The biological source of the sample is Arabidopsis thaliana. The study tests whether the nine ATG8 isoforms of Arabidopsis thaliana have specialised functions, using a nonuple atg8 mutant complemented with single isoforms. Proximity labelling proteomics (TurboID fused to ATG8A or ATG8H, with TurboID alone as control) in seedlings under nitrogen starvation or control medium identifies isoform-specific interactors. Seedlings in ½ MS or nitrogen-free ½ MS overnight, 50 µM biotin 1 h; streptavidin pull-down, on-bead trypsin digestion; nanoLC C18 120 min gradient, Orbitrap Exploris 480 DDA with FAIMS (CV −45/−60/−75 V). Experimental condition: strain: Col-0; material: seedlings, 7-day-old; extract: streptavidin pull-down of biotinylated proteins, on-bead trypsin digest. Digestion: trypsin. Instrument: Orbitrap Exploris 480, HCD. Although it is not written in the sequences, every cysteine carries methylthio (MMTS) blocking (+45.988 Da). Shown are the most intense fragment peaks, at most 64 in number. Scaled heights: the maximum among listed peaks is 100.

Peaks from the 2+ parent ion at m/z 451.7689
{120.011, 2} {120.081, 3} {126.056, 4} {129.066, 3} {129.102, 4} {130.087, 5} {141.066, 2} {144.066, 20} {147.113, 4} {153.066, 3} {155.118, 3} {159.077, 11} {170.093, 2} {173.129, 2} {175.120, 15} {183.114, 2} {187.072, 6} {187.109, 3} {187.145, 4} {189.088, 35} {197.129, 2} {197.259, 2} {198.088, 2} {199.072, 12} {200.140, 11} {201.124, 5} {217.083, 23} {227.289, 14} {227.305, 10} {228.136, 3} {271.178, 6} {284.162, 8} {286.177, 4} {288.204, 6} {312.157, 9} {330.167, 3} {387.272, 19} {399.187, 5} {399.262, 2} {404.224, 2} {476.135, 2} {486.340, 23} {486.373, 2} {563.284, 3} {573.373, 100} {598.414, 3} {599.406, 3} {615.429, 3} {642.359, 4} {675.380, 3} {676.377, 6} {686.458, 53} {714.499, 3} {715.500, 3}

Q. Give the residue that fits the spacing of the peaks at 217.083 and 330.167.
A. The residue mass of leucine or isoleucine (L/I) is 113.084, which matches the gap of 113.084.

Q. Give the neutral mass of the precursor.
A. 901.523 Da, which is the difference m/z − 1.00728 multiplied by 2.

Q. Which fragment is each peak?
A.
173.129 internal-LS-CO
175.120 y_1
183.114 internal-LS-H2O
187.109 internal-SV
189.088 a_2
199.072 b_2-H2O
201.124 internal-LS
217.083 b_2
271.178 y_2-NH3
286.177 internal-SVV
288.204 y_2
312.157 b_3-H2O
330.167 b_3
387.272 y_3
399.187 b_4-H2O
399.262 internal-LSVV
486.340 y_4
573.373 y_5
686.458 y_6

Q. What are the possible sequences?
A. DTLSVVIR (prob. 0.99)

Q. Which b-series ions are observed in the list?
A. b2 and b3.

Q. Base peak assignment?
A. The ion y_5 accounts for m/z 573.373: the last 5 residues (SVVIR), charge 1+.

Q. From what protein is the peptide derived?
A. Ferric reduction oxidase 4 (FRO4, Q8W110), residues 367 to 374 (not unique: other genes encoding it, 7).